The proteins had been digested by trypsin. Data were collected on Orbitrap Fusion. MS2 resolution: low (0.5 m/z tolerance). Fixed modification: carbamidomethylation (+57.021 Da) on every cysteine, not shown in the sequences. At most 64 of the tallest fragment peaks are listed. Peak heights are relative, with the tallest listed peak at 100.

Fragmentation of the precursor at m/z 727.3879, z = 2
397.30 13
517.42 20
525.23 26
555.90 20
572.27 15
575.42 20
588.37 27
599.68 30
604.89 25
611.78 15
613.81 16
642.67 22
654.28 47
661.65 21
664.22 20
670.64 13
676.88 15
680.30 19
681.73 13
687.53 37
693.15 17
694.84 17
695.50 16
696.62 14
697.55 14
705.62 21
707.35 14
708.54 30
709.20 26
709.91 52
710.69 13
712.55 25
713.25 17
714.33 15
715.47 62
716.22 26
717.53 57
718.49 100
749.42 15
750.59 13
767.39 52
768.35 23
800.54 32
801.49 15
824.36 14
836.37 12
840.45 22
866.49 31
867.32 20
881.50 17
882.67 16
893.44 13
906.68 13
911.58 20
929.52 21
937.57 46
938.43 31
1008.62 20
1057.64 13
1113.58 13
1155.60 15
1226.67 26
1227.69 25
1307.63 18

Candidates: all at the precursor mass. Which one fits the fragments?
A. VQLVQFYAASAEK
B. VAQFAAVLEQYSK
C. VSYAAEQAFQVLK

Answer: B

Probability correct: 99%
Fragment matches: 718.49 -> precursor-H2O^2+ | 767.39 -> y6 | 654.28 -> y5 | 937.57 -> y8 | 687.53 -> b7 | 800.54 -> b8 | 938.43 -> y8 isotope | 866.49 -> y7 | 588.37 -> b6 | 525.23 -> y4 | 768.35 -> y6 isotope | 929.52 -> b9 | 1008.62 -> y9 | 517.42 -> b5 | 867.32 -> y7 isotope | 911.58 -> b9-H2O | 1307.63 -> b12 | 749.42 -> y6-H2O | 801.49 -> b8 isotope | 1155.60 -> y10 | 1057.64 -> b10 | 397.30 -> y3